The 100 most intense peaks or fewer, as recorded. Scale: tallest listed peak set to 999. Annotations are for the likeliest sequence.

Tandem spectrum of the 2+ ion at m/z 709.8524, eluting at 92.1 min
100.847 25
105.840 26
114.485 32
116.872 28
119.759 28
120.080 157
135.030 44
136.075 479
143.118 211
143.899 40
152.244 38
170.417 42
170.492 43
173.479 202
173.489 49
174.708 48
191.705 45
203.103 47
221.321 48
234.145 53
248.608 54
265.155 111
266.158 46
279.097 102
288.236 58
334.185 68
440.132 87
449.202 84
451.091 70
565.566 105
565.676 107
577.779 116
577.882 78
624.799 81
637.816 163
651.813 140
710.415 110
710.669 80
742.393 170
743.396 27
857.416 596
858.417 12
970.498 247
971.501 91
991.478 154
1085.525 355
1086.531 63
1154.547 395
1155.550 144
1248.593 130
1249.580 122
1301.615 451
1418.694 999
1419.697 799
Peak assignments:
y2: 265.155
y6: 742.393
y7: 857.416
y8: 970.498
y9: 1085.525
y10: 1248.593
y10^2: 624.799
b4: 449.202
b9: 991.478
b10: 1154.547
b10^2: 577.779
b11: 1301.615
a2: 143.118
precursor: 1418.694
internal YD: 279.097
imm F: 120.080
imm Y: 136.075
y2 M+1: 266.158
y6 M+1: 743.396
y7 M+1: 858.417
y8 M+1: 971.501
y9 M+1: 1086.531
b10 M+1: 1155.550
precursor M+1: 1419.697
Peptide: GLYDLDASRYFV
Confidence: very high, 99%
Elemental formula: C66H95N15O20
Calculated mass: 1417.6878 Da
Error: +1.7 ppm
Explained intensity: 74%
Backbone bonds with an ion: 8 of 11
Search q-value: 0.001
Protein's organism: Homo sapiens
Observed mass: 1417.690 Da

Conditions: This one is from Homo sapiens. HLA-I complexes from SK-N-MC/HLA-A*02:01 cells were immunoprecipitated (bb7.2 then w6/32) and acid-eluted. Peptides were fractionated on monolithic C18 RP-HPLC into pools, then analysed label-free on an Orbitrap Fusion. The sample: run type: fraction series; strain: SK-N-MC expressing HLA-A*02:01; material: cells; health: Ewing sarcoma; treatment: untreated; extract: HLA class I peptides (bb7.2 immunoprecipitation); fraction: 3. No protease was used to prepare these peptides. Analysis was carried out on Orbitrap Fusion.